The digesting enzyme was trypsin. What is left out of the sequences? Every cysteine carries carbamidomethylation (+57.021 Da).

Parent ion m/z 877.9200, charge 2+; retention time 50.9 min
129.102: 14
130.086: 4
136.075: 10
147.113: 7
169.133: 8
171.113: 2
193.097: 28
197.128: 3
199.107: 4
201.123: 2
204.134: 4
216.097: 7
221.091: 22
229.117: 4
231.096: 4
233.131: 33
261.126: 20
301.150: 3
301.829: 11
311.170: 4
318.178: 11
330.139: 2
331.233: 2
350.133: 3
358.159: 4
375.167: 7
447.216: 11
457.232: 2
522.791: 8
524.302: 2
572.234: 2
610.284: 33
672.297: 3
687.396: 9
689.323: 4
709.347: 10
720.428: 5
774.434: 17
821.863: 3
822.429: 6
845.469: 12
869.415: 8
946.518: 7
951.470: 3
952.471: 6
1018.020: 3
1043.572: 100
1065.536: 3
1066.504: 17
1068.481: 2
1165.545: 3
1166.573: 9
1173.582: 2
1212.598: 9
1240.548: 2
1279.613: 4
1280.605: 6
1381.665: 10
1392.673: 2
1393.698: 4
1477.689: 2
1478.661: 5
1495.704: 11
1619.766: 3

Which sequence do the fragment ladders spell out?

The precursor ion (m/z 877.9200, charge 2+) has a neutral mass of 1753.825 Da.

y series (read from the C-terminus; start 19.018, water plus a proton):
y1 147.113: +128.095 = K
y2 204.134: +57.021 = G
y3 318.178: +114.044 = N
y4 447.216: +129.038 = E
y5 610.284: +163.068 = Y
y6 709.347: +99.063 = V
y7 822.429: +113.082 = L/I
y8 951.470: +129.041 = E
y9 1066.504: +115.034 = D
y11 1279.613: +213.109 = a gap, perhaps G + R, or N + V
The whole peptide (MH+) lies 475.22 above the last y ion, matching a gap of unknown composition

b ions read from the N-terminal end; the starting point is a proton (1.007):
b2 261.126: +260.119 = a gap, perhaps L/I + M(+15.99), or P + Y
b3 375.167: +114.041 = N
b(n) 689.323: +314.156 = a gap, perhaps K + W, or Q + W

Joining the ladders at b 375.167 and y 1279.613: 101.06 = T

Partial sequence: <gap 260.119>NT<gap 213.109>DELVYENGK. Leu and Ile weigh the same, so both are written L.

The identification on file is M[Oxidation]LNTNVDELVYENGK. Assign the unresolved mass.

- M[Oxidation]L: calculated 260.119, observed 260.119
- NV: calculated 213.111, observed 213.109
Calculated mass 1753.819 Da; observed 1753.825 Da.

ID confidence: firm, 99%
Peaks accounted for:
y5: 610.284
a2: 233.131
b2: 261.126
y9: 1066.504
y1-H2O: 129.102
y3: 318.178
y4: 447.216
y6: 709.347
Imm-Y: 136.075
precursor-NH3++: 869.415
b3: 375.167
y1: 147.113
y11 isotope: 1280.605
y7: 822.429
y11: 1279.613
b3-CH4SO: 311.170
int DEL: 358.159
y1-NH3: 130.086
b6: 689.323
y2: 204.134
b2-CH4SO: 197.128
b6-NH3: 672.297
y3-NH3: 301.150
y8: 951.470
int VDEL: 457.232
int NTN: 330.139
y13-NH3: 1477.689